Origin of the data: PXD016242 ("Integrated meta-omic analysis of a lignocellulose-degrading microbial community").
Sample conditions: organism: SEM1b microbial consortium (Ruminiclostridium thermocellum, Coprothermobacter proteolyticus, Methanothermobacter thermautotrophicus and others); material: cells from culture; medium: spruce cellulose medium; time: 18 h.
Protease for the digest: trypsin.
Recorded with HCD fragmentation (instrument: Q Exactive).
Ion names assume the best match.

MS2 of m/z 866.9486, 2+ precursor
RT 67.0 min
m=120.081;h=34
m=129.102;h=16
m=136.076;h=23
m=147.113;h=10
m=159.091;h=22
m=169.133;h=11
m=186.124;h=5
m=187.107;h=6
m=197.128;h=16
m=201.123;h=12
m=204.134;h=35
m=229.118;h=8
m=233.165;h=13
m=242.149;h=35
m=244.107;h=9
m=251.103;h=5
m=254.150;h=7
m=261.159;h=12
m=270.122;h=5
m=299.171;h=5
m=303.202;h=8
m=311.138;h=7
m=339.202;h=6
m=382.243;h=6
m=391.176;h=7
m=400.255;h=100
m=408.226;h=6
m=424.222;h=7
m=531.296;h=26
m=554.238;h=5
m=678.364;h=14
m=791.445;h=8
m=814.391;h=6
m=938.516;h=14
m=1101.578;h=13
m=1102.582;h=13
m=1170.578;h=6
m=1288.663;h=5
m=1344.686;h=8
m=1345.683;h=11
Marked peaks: 120.081 immonium F; 129.102 y1-H2O; 136.076 immonium Y; 147.113 y1; 159.091 immonium W; 169.133 internal PV-CO; 186.124 y2-H2O; 187.107 y2-NH3; 197.128 internal PV; 204.134 y2; 233.165 internal LF-CO; 242.149 b3; 244.107 internal GW; 254.150 internal PVG; 261.159 internal LF; 303.202 y3; 311.138 internal YF; 382.243 y4-H2O; 391.176 internal FGW; 400.255 y4; 408.226 internal FLF; 424.222 internal YFL; 531.296 y5; 554.238 internal FGWY; 678.364 y6; 791.445 y7; 938.516 y8; 1101.578 y9; 1102.582 y9 isotope; 1344.686 y11; 1345.683 y11 isotope
Likeliest peptide: GALFGWYFLFMPVGK, 99%
Modified residues: none | Molecular formula: C89H121N17O17S | Precursor mass error: -1.2 ppm | Intensity explained: 89% | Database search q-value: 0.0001 | Protein match: Fe-S oxidoreductase (COPRO5265_1239, B5Y9U8) | Species: Coprothermobacter proteolyticus